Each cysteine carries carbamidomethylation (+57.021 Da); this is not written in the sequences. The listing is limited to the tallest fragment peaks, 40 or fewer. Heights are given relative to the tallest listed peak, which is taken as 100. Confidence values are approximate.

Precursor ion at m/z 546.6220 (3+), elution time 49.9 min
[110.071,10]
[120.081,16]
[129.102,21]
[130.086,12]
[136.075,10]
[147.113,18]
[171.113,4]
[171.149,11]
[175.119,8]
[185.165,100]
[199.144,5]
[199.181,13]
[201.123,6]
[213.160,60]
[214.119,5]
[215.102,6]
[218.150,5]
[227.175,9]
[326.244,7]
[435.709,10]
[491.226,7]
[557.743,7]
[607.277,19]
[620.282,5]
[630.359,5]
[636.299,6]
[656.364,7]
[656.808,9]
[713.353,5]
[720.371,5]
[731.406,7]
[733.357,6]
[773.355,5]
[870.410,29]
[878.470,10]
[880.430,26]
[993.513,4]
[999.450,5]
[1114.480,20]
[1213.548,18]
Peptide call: VLLVVDEPHTDW(ox)AK [70%]
Peak assignments: [(110.071, "imm. H"), (129.102, "y1-H2O"), (130.086, "y1-NH3"), (147.113, "y1"), (171.149, "internal-VV-CO"), (185.165, "a2"), (199.144, "internal-VV"), (199.181, "internal-LL-CO"), (201.123, "y2-NH3"), (213.160, "b2"), (215.102, "internal-VD"), (218.150, "y2"), (227.175, "internal-LL"), (326.244, "b3"), (435.709, "y7^2"), (491.226, "y8-H2O^2"), (557.743, "y9^2"), (607.277, "y10^2"), (636.299, "y5"), (656.808, "y11^2"), (713.353, "y12^2"), (773.355, "y6"), (870.410, "y7"), (999.450, "y8"), (1114.480, "y9"), (1213.548, "y10")]

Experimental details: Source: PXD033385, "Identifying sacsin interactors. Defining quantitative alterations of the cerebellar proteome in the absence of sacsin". The study covers Homo sapiens and Mus musculus. Experimental condition: strain: C57BL/6; material: cerebellum; genotype: wild type; extract: whole tissue lysate (8 M urea); method: Orbitrap Exploris 480. Protein cleavage by trypsin. Fragmented using HCD.